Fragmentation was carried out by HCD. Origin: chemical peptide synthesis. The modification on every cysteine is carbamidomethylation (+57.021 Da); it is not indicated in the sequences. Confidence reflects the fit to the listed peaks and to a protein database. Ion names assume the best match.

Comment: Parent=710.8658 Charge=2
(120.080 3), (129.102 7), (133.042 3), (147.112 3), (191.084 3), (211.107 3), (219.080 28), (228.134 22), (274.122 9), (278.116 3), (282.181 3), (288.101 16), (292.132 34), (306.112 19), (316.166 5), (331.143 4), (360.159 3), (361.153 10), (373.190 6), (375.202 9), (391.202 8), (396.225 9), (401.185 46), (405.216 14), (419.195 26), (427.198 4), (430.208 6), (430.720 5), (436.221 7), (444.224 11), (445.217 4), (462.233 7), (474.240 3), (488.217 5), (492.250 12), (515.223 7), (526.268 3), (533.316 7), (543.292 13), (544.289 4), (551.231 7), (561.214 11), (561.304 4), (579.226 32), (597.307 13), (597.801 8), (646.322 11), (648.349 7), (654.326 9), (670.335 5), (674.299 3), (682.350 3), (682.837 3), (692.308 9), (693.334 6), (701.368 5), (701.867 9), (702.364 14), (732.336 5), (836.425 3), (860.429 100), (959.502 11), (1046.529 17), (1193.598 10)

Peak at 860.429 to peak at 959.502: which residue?
The gap comes to 99.073. The residue that fits is valine (V), residue mass 99.068.

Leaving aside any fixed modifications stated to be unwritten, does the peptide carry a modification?
None.

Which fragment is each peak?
{"147.112": "y1", "533.316": "y4", "648.349": "y5", "860.429": "y7", "430.720": "y7^2+", "959.502": "y8", "1046.529": "y9", "1193.598": "y10", "597.307": "y10^2+", "654.326": "y11^2+", "228.134": "b2", "375.202": "b3", "462.233": "b4", "561.304": "b5", "129.102": "y1-H2O", "373.190": "y6-H2O^2+", "211.107": "b2-NH3", "444.224": "b4-H2O", "543.292": "b5-H2O", "701.867": "p-H2O^2+", "702.364": "p-NH3^2+", "120.080": "imm(F)"}

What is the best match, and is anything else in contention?
LNFSVPDDVMRK - very strong

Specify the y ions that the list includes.
y1, y4, y5, y7, y8, y9, y10 and y11.

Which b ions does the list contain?
b2, b3, b4 and b5.

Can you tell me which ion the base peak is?
m/z 860.429 is y7: the last 7 residues (PDDVMRK), charge 1+.

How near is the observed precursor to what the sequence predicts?
Theoretical m/z 710.8663; mass error -0.7 ppm.